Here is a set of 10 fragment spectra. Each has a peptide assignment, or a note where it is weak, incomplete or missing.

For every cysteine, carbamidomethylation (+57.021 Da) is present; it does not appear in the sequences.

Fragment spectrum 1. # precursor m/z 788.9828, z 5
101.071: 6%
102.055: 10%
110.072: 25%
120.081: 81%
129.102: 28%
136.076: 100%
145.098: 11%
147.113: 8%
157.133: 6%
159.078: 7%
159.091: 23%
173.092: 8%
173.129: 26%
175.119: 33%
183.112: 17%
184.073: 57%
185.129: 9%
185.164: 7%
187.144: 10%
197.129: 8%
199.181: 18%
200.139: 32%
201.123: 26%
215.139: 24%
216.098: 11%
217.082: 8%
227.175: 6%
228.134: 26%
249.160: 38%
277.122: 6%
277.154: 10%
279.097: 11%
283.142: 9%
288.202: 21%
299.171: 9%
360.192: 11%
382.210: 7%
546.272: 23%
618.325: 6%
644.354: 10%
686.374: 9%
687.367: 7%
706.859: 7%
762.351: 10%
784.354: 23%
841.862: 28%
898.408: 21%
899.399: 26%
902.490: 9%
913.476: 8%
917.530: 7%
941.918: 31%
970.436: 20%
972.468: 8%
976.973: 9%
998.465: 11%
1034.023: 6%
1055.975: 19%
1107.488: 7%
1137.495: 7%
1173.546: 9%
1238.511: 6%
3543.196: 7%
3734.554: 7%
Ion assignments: {"y1 +R": 175.12, "y4 +SFH": 546.27, "y6 +TD": 762.35, "y7 +H": 899.40, "y8 +A": 970.44, "y9 +H": 1107.49, "y13++": 784.35, "y14++ +D": 841.86, "y15++ +I": 898.41, "y16++ +S": 941.92, "y17++ +L": 998.47, "y18++ +D": 1055.98, "y19++ +Y": 1137.50, "b2 +YL": 277.15, "b3-H2O": 360.19, "a2": 249.16, "int(TA)": 173.09, "int(SL-H2O)": 183.11, "int(LT-CO)": 187.14, "int(LN-CO)": 200.14, "int(SL)": 201.12, "int(LT)": 215.14, "int(ES)": 217.08, "int(LN)": 228.13, "int(YD)": 279.10, "immonium E": 102.06, "immonium H": 110.07, "immonium F": 120.08, "immonium Y": 136.08}
Leading candidate: YLTLAEVFESLNLTAYDLSIDTLDMHAHTDSFHR via the M+2 peak (65%); or YLTLAEVFESLN[+0.9840]LTAYDLSIDTLDMHAHTDSFHR via the M+1 peak (25%)
Deamidation and a 13C precursor both add about 1 Da.

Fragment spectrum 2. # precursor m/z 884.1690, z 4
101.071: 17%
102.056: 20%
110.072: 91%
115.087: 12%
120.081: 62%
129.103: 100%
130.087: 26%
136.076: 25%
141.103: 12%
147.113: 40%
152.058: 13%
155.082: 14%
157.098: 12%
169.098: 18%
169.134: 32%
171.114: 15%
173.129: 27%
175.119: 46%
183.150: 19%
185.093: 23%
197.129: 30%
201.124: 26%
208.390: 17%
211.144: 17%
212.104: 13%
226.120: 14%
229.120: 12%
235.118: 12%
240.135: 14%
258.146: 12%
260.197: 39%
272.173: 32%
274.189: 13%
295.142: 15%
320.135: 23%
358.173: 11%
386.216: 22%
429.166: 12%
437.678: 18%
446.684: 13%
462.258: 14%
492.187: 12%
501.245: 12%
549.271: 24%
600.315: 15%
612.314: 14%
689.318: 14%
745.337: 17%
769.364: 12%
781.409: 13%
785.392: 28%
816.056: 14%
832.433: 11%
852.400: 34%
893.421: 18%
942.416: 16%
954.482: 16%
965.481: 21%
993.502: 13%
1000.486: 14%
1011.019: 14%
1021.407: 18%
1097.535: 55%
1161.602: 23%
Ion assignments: {"y1 +R": 175.12, "y2 +P": 272.17, "y3 +N": 386.22, "y4 +D": 501.25, "y5 +V": 600.32, "y7 +GQ": 785.39, "y9 +SQ": 1000.49, "y10 +P": 1097.54, "y10++": 549.27, "b6-H2O": 612.31, "b17-H2O++": 893.42, "immonium Q": 101.07, "immonium E": 102.06, "immonium H": 110.07}
Leading candidate: RGSTIN[+0.9840]GAETANENHLHPLAS[+79.9663]ALPSQGQVDNPR via the M+1 peak (35%); or RGSTINGAETANEN[+0.9840]HLHPLAS[+79.9663]ALPSQGQVDNPR via the M+1 peak (20%); or RGSTINGAETAN[+0.9840]ENHLHPLAS[+79.9663]ALPSQGQVDNPR via the M+1 peak (15%); or RGS[+79.9663]TINGAETANENHLHPLASALPSQGQVDNPR via the M+2 peak (10%)

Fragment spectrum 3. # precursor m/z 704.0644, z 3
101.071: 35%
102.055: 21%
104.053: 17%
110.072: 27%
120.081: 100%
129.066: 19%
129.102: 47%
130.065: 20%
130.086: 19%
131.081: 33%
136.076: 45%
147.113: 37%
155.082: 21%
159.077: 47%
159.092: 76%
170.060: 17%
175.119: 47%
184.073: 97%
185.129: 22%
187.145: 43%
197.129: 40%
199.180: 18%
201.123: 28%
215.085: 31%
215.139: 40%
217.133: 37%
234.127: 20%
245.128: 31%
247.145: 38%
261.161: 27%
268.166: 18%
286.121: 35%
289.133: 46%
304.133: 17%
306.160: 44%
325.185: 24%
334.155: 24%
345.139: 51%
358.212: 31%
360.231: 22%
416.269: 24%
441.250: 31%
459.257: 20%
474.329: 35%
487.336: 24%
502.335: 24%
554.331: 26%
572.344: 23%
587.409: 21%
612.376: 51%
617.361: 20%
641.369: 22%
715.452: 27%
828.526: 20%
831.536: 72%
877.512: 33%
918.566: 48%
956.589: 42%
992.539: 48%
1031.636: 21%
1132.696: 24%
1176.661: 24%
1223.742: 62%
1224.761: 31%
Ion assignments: {"y1 +K": 147.11, "y3++ +LL": 187.15, "y4 +T": 474.33, "y5 +L": 587.41, "y7 +PF": 831.54, "y7++": 416.27, "y8 +S": 918.57, "y10 +TL": 1132.70, "b2 +WF": 334.16, "y1-H2O": 129.10, "y1-NH3": 130.09, "a2": 306.16, "int(PFL)": 358.21, "int(PFLT)": 459.26, "int(PFLTL)": 572.34, "immonium Q": 101.07, "immonium E": 102.06, "immonium F": 120.08, "immonium W": 159.09}
Leading candidate: WFTATEQLTLSPFLTLLK via the M+1 peak (98%)

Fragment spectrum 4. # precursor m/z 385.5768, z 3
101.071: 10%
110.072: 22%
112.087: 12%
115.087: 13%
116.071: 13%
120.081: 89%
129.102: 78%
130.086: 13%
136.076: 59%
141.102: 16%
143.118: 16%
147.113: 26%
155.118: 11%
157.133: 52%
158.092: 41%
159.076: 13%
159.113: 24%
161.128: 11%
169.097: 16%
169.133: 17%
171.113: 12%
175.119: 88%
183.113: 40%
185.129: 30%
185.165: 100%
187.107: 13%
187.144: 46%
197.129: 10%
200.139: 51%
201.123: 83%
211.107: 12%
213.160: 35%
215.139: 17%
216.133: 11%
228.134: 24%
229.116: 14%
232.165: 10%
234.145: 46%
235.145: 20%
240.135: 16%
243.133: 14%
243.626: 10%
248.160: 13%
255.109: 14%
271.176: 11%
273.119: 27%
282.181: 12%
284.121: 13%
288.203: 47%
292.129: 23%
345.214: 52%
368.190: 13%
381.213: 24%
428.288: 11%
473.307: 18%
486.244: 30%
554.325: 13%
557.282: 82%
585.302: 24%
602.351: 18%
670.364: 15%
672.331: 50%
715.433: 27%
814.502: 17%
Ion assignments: nothing assigned
Leading candidate: not identified

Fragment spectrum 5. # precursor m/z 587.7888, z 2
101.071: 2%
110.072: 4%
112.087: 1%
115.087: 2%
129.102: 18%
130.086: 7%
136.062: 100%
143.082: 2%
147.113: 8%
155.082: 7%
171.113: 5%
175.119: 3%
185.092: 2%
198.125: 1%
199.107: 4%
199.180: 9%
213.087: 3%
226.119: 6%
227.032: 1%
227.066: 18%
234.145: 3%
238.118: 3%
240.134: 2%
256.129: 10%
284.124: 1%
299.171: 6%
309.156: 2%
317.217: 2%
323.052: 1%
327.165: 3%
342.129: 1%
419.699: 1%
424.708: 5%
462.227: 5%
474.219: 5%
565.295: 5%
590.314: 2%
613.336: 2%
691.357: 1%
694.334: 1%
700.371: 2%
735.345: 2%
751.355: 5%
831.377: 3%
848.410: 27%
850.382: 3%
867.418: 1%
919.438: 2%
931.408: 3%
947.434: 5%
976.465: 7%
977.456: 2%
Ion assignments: {"y1 +R": 175.12, "y6": 694.33, "y7 +G": 751.36, "y8 +P": 848.41, "y8++": 424.71, "y9 +A": 919.44, "y10 +G": 976.47, "b2 +TP": 199.11, "b3 +G": 256.13, "b4 +A": 327.17, "y8-NH3": 831.38, "b3-H2O": 238.12, "b4-H2O": 309.16, "a2": 171.11, "a4": 299.17, "int(PGA)": 226.12, "immonium R-NH3": 112.09}
Leading candidate: TPGAPGE[+14.0157]STTSR (60%); or TPGAPGESTTSR[+14.0157] (15%)
Localization is not certain.

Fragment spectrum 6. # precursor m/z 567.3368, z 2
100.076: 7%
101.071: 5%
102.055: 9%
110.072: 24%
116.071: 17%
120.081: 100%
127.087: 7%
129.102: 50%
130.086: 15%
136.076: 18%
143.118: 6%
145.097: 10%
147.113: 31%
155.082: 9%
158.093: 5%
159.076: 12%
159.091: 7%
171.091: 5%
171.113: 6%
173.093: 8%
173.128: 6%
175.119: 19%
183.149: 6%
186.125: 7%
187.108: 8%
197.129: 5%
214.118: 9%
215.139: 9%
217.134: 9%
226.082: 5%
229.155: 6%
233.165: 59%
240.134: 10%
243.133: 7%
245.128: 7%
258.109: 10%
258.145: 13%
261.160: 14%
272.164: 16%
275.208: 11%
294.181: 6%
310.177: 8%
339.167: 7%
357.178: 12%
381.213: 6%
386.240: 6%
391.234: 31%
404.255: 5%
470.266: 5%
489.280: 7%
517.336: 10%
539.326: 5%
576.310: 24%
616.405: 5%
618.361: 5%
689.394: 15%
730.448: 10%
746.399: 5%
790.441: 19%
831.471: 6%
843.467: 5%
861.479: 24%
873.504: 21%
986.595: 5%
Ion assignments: {"y1 +K": 147.11, "y2 +K": 275.21, "y3 +E": 404.26, "y4 +L": 517.34, "y5 +V": 616.41, "y6 +N": 730.45, "y7 +E[+14.0157]": 873.50, "y8 +L": 986.60, "b2 +FL": 261.16, "y1-H2O": 129.10, "y1-NH3": 130.09, "y3-H2O": 386.24, "a2": 233.17, "int(E[+14.0157]NV-H2O)": 339.17, "int(E[+14.0157]NV)": 357.18, "int(LE[+14.0157]NV)": 470.27, "immonium E": 102.06, "immonium F": 120.08}
Leading candidate: FLE[+14.0157]NVLEKK (90%)

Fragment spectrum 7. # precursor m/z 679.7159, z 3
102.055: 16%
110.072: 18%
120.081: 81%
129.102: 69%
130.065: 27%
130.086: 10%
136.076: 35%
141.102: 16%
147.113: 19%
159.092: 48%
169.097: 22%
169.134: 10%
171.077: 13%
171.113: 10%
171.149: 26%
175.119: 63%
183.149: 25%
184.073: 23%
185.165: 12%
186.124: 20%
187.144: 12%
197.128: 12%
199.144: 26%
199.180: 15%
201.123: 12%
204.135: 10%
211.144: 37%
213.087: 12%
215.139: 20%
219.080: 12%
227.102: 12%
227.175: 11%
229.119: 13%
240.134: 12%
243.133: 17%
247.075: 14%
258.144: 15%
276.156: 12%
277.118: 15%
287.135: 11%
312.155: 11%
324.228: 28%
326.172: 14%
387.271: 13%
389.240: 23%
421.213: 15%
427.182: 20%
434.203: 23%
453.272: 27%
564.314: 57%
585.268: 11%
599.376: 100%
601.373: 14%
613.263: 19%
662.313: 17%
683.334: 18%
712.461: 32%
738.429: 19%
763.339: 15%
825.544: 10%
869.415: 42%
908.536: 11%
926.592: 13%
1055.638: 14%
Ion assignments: {"y1 +K": 147.11, "y2 +E": 276.16, "y3 +L": 389.24, "y5 +PL": 599.38, "y6 +L": 712.46, "y7 +L": 825.54, "y8 +T": 926.59, "y9 +E": 1055.64, "b7": 683.33, "b8 +W": 869.42, "y1-H2O": 129.10, "y1-NH3": 130.09, "y2-H2O": 258.14, "b3-NH3": 240.13, "b3-H2O++": 120.08, "b4-NH3++": 169.10, "int(PVD)": 312.16, "int(LLP)": 324.23, "int(PVDD)": 427.18, "int(PLLE)": 453.27, "int(PVDDW)": 613.26, "immonium E": 102.06, "immonium W": 159.09}
Leading candidate: AGKPVDDWIETLLPLLEK (99%)

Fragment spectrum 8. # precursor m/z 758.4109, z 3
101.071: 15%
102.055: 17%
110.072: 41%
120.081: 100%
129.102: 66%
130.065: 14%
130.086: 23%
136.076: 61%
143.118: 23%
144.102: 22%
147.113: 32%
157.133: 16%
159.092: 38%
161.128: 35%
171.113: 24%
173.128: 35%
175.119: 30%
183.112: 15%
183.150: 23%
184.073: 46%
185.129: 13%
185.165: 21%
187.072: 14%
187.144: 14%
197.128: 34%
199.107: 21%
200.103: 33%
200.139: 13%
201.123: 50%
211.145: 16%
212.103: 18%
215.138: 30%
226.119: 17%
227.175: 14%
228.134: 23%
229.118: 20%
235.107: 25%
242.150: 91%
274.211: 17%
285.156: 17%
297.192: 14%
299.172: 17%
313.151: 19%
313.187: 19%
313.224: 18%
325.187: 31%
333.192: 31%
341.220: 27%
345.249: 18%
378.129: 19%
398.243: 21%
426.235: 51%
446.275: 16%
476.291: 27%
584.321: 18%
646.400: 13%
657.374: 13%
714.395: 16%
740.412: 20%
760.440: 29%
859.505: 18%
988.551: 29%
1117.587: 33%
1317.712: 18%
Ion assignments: nothing assigned
Leading candidate: no confident match

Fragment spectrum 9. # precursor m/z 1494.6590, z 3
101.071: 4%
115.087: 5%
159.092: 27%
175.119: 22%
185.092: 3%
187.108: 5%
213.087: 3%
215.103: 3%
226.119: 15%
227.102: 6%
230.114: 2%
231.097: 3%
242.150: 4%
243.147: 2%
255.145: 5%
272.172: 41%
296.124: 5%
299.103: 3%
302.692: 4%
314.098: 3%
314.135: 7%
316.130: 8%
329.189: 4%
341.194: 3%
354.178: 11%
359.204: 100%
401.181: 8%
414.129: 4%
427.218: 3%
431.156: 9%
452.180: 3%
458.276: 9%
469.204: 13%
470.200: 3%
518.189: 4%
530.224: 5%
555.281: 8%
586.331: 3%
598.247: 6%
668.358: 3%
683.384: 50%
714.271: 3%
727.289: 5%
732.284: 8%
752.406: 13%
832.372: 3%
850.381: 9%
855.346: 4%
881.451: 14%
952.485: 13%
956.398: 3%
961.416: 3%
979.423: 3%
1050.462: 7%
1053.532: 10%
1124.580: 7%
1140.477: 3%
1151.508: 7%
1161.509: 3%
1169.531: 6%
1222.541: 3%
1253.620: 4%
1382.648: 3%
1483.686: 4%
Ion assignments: {"y1 +R": 175.12, "y2 +P": 272.17, "y3 +S": 359.20, "y4 +V": 458.28, "y5 +Q": 586.33, "y6 +P": 683.38, "y7 +S[+79.9663]": 850.38, "y8 +E": 979.42, "y9 +A": 1050.46, "y10 +T": 1151.51, "y11 +A": 1222.54, "b2 +DV": 215.10, "b3 +W": 401.18, "b4 +E": 530.22, "b6 +DS": 732.28, "y2-NH3": 255.15, "y3-H2O": 341.19, "y7-H3PO4": 752.41, "y7-H2O": 832.37, "y8-H3PO4": 881.45, "y8-H2O": 961.42, "y9-H3PO4": 952.49, "y10-H3PO4": 1053.53, "y11-H3PO4": 1124.58, "y12-H3PO4": 1253.62, "y13-H3PO4": 1382.65, "y21-H3PO4++": 1169.53, "b6-H2O": 714.27, "b10-H2O": 1140.48, "a2": 187.11, "int(SP)": 185.09, "int(TE-H2O)": 213.09, "int(PQ)": 226.12, "int(PE)": 227.10, "int(QT)": 230.11, "int(TE)": 231.10, "int(LQ)": 242.15, "int(SPE-H2O)": 296.12, "int(SPE)": 314.14, "int(WE)": 316.13, "int(PQQ)": 354.18, "int(PESL)": 427.22, "int(WED)": 431.16, "int(PQQD)": 469.20, "int(WEDS)": 518.19, "int(PESLQ)": 555.28, "int(PQQDE)": 598.25, "int(PESLQL)": 668.36, "int(PQQDEE)": 727.29, "immonium Q": 101.07, "immonium W": 159.09}
Leading candidate: DVWEDSPESLQLQTEVSTPQQDEEQTEEATAES[+79.9663]PQVSPR via the M+2 peak (95%)

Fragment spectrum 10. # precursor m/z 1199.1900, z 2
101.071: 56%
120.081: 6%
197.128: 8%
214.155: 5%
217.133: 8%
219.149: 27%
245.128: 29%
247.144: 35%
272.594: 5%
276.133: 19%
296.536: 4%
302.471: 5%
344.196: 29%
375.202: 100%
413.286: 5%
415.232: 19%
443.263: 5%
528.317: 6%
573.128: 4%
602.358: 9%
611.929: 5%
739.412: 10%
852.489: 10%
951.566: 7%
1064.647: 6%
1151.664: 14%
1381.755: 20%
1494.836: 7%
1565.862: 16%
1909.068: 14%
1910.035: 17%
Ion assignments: {"y5": 602.36, "y6 +H": 739.41, "y7 +L": 852.49, "y8 +V": 951.57, "y9 +L": 1064.65, "y10 +S": 1151.66, "y12 +TE": 1381.76, "y13 +L": 1494.84, "y14 +A": 1565.86, "y17 +PFV": 1909.07, "b2 +VF": 247.14, "b3 +Q": 375.20, "a2": 219.15, "int(PF-CO)": 217.13, "int(PF)": 245.13, "int(FQ)": 276.13, "int(PFV)": 344.20, "int(PFVA)": 415.23, "immonium Q": 101.07, "immonium F": 120.08}
Leading candidate: VFQIPFVALTESLVLHSIVQR via the M+1 peak (99%)

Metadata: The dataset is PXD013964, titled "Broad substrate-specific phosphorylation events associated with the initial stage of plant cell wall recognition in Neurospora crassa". Sample species: Neurospora crassa. Enzyme used for proteolysis: trypsin. Instrument of acquisition: Q Exactive.